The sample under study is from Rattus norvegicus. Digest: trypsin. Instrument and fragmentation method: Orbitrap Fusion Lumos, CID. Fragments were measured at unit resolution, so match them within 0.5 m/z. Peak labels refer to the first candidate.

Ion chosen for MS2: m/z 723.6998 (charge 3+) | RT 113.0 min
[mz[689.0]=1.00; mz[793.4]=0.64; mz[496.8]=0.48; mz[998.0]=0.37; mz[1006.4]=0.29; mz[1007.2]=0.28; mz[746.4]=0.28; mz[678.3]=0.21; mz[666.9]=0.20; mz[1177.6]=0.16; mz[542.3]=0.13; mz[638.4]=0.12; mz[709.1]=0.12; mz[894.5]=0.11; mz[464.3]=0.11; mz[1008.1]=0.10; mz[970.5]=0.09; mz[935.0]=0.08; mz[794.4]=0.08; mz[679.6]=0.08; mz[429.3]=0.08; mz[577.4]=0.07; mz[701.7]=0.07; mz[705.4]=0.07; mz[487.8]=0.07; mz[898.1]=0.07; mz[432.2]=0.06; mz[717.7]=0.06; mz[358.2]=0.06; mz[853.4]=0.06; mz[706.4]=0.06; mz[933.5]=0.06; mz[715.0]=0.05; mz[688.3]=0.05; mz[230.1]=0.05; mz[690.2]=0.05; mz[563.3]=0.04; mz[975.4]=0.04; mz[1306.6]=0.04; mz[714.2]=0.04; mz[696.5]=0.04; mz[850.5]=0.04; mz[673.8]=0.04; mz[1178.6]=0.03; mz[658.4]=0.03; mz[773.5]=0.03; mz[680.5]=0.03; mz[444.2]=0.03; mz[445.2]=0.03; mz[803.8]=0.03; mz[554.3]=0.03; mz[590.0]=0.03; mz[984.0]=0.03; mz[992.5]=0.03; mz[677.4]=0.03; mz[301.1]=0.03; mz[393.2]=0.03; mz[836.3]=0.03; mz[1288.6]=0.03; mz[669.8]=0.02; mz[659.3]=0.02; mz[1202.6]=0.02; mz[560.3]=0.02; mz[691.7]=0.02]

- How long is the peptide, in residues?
  It contains 15 residues.

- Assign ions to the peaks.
  432.2 y(5)++; 992.5 y(6)+ +E; 554.3 y(7)++ +D; 590.0 y(8)++ +A; 638.4 y(9)++ +P; 689.0 y(10)++ +T; 746.4 y(11)++ +D; 803.8 y(12)++ +D; 853.4 y(13)++ +V; 935.0 y(14)++ +Y; 301.1 b(1)+ +[+229.1629]-A; 464.3 b(2)+ +Y; 563.3 b(3)+ +V; 678.3 b(4)+ +D; 793.4 b(5)+ +D; 894.5 b(6)+ +T; 1177.6 b(9)+ +PAD; 1306.6 b(10)+ +E; 898.1 b(12)++ +MK[+229.1629]; 933.5 b(13)++ +A; 998.0 b(14)++ +E; 358.2 y(3)-NH3+; 1288.6 b(10)-H2O+; 794.4 b(5)+ M+1

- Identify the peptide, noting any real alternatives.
  - [+229.1629]-AYVDDTPADEMK[+229.1629]AER (confidence 0.99)

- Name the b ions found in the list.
  b1, b2, b3, b4, b5, b6, b9, b10, b12, b13 and b14.

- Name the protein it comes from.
  Bifunctional glutamate/proline--tRNA ligase (Eprs1, A0A8I6GJ92), residues 289 to 303; it is shared, with other genes numbering 1.

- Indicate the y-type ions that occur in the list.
  y5, y6, y7, y8, y9, y10, y11, y12, y13 and y14.

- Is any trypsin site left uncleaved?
  After K12; 1 in total.